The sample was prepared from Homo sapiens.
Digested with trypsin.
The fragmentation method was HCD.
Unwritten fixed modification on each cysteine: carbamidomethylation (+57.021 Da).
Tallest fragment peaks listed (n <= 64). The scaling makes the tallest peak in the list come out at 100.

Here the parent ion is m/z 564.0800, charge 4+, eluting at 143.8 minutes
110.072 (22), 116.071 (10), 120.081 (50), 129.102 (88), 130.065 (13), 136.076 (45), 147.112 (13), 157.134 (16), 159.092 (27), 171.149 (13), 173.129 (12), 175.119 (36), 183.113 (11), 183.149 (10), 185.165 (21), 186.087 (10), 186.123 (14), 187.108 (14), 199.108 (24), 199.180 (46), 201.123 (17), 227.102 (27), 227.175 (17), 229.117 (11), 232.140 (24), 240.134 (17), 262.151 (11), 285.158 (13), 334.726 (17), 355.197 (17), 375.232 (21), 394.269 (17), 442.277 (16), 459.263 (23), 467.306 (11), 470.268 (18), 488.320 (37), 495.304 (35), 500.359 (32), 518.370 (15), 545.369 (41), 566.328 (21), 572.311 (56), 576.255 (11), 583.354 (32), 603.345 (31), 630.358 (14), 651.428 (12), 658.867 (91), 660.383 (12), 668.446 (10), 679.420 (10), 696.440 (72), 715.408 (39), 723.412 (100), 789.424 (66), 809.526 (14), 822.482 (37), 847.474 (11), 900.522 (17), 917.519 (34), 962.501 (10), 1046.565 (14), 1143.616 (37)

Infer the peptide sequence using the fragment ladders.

A precursor at m/z 564.0800 with charge 4+ means a neutral mass of 2252.291 Da.

y ladder, read from the C-terminal end, beginning with water plus a proton (19.018):
y1 175.119: +156.101 = R
y2 262.151: +87.032 = S
y3 375.232: +113.081 = L/I
y4 488.320: +113.088 = L/I
y5 603.345: +115.025 = D
y6 789.424: +186.079 = W
y7 917.519: +128.095 = K
y8 1046.565: +129.046 = E
y9 1143.616: +97.051 = P
End of the y ladder to MH+: 1109.68 = a stretch that the mass alone does not identify

b ions read from the N-terminal end; the starting point is a proton (1.007):
b2 227.175: +226.168 = tentatively L/I + L/I
b? 583.354: +356.179 = a stretch that the mass alone does not identify
b? 696.440: +113.086 = L/I
b? 809.526: +113.086 = L/I

Joining the ladders at b 809.526 and y 1143.616: 301.16 = a stretch that the mass alone does not identify

Result: {226.168}{356.179}LL{301.16}PEKWDLLSR, incomplete where a mass is shown. I and L are not distinguished.

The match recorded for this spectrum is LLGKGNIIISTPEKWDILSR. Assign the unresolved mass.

226.168 = LL (calculated 226.168)
356.179 = GKGN (calculated 356.181)
301.16 = IST (calculated 301.164)
Whole peptide: calculated 2252.289 Da, measured 2252.291.

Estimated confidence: 0.99
Marked peaks: y1 (175.119); y2 (262.151); y3 (375.232); y4 (488.320); y5 (603.345); y6 (789.424); y7 (917.519); y7++ (459.263); y8 (1046.565); y9 (1143.616); y9++ (572.311); b2 (227.175); b6 (583.354); b7 (696.440); b8 (809.526); b6-NH3 (566.328); b13-NH3++ (660.383); a2 (199.180); a7 (668.446); internal PEK (355.197); imm. W (159.092)